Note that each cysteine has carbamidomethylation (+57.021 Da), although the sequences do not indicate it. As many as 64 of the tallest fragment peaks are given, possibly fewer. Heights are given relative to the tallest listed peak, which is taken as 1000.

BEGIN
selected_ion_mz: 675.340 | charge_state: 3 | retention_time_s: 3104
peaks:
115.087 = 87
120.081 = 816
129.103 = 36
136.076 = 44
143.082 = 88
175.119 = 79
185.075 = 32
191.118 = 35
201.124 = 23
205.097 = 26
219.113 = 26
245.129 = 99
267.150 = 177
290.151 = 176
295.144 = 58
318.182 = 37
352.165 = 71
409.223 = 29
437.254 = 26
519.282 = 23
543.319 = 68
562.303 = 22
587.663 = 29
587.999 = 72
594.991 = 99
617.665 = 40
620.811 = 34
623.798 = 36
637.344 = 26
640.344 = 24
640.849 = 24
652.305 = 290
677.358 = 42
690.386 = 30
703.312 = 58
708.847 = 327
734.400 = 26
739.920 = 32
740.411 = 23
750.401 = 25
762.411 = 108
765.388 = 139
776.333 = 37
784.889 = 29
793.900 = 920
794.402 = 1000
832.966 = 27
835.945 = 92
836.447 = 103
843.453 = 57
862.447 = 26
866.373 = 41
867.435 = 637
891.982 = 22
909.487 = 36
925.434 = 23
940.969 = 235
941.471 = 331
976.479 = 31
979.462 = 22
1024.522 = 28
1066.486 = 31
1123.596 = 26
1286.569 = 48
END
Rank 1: AAFFGLLGYSLYWM(+15.99)GRR
P(correct): 75%
Alternative assignments: n/a
Observed mass: 2022.998 Da
Interpreted peaks: a(2) 115.087 | imm. F 120.081 | imm. Y 136.076 | b(2) 143.082 | y(1) 175.119 | b(3) 290.151 | int FGL 318.182 | int FFG 352.165 | y(13)-CH4SO²⁺ 762.411 | y(13)²⁺ 794.402 | y(15)²⁺ 941.471

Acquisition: In terms of species, the sample is from Homo sapiens. Protease: trypsin. Acquired with HCD fragmentation.